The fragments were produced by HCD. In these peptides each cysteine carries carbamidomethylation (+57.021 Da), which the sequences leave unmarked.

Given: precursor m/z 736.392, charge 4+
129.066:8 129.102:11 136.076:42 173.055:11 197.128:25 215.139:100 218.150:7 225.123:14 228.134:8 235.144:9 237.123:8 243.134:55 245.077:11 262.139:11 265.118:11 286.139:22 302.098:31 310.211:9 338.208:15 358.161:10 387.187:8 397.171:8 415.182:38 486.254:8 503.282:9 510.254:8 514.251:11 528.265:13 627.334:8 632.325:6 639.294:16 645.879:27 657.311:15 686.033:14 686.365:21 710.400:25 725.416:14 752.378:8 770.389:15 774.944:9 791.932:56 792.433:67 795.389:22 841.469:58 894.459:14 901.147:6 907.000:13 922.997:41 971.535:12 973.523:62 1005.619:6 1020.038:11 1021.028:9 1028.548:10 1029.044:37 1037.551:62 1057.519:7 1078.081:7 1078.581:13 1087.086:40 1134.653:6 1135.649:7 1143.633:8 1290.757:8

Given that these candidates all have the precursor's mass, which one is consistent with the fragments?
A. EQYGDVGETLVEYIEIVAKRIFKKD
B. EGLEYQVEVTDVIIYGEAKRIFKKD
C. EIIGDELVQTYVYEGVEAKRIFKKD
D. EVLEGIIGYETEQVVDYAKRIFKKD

Answer: C

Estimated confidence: firm, 99%
Explained peaks: 262.139 -> y2, 1005.619 -> y8, 1134.653 -> y9, 1290.757 -> y11, 645.879 -> y11(2+), 710.400 -> y12(2+), 791.932 -> y13(2+), 841.469 -> y14(2+), 922.997 -> y15(2+), 973.523 -> y16(2+), 1037.551 -> y17(2+), 1087.086 -> y18(2+), 1143.633 -> y19(2+), 243.134 -> b2, 528.265 -> b5, 657.311 -> b6, 770.389 -> b7, 1028.548 -> y17-18(2+), 1029.044 -> y17-17(2+), 1078.081 -> y18-18(2+), 1078.581 -> y18-17(2+), 225.123 -> b2-18, 338.208 -> b3-18, 510.254 -> b5-18, 639.294 -> b6-18, 752.378 -> b7-18, 215.139 -> a2, 173.055 -> int. GD, 228.134 -> int. VQ, 237.123 -> int. TY-28, 245.077 -> int. DE, 265.118 -> int. TY, 286.139 -> int. IGD, 302.098 -> int. GDE, 358.161 -> int. DEL, 415.182 -> int. IGDE, 136.076 -> immonium Y, 792.433 -> y13(2+) isotope, 1135.649 -> y9 isotope